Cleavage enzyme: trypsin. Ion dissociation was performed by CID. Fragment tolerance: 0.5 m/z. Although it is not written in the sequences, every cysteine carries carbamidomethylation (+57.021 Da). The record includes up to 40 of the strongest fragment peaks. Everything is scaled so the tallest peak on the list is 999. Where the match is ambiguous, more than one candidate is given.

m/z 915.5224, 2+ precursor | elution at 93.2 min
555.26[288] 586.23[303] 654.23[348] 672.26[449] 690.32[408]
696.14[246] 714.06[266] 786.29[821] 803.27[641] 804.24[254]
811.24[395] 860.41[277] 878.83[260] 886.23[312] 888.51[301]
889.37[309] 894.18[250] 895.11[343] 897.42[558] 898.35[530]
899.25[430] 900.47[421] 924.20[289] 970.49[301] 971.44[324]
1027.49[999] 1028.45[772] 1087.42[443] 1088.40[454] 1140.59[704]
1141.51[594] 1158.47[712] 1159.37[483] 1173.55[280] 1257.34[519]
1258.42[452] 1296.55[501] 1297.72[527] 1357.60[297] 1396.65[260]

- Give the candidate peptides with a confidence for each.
  1. YDGVVGVLGAIEAINVLK 99%

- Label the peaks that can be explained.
  586.23 is y5 | 672.26 is b7-H2O | 690.32 is b7 | 786.29 is y7 | 803.27 is b8 | 804.24 is b8 13C | 860.41 is b9 | 970.49 is y9 | 1027.49 is y10 | 1028.45 is y10 13C | 1140.59 is y11 | 1141.51 is y11 13C | 1173.55 is b12 | 1296.55 is y13 | 1357.60 is b14

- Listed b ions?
  b7, b8, b9, b12 and b14.

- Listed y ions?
  y5, y7, y9, y10, y11 and y13.

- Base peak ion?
  mz=1027.49; ion=y10; description=the last 10 residues (GAIEAINVLK), charge 1+

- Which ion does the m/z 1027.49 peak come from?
  m/z 1027.49 is labelled y10, which refers to the last 10 residues (GAIEAINVLK), charge 1+.